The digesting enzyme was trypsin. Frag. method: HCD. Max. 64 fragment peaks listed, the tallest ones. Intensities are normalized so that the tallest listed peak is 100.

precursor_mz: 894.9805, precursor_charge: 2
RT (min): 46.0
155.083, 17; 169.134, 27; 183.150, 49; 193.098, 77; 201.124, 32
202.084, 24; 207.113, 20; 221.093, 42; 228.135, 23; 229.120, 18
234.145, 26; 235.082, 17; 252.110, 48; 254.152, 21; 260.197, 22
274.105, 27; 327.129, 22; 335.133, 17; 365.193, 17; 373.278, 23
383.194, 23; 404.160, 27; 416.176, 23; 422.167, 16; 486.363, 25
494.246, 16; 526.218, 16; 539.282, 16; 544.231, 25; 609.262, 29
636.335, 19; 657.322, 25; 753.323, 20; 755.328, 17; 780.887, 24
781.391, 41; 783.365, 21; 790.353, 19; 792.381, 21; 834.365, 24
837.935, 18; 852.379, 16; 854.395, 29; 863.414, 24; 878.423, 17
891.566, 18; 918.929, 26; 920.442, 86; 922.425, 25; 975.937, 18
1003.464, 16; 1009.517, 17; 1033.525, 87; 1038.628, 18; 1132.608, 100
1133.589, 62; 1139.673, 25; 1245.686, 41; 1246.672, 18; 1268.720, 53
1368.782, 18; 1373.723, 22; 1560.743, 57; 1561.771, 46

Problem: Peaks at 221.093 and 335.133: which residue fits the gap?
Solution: Spacing 114.040 -> asparagine (N), residue mass 114.043.

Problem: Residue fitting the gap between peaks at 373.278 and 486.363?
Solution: Spacing 113.085 -> leucine or isoleucine (L/I), residue mass 113.084.

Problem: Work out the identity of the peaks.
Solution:
mz,ion
193.098,a2
1268.720,y10
221.093,b2
404.160,b4-H2O
486.363,y4
1139.673,y9
373.278,y3
260.197,y2
891.566,y7
1038.628,y8
335.133,b3
422.167,b4

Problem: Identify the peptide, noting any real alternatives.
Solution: GYNSVETFEYLLLLK (99%)
Further peaks fit a co-eluting peptide: TGDAAQIVIGAGINMAMR/2 at m/z 894.96, with b3 274.105, b5 416.176, b7 657.322, y7 792.381, y9 920.442, y10 1033.525, y12 1245.686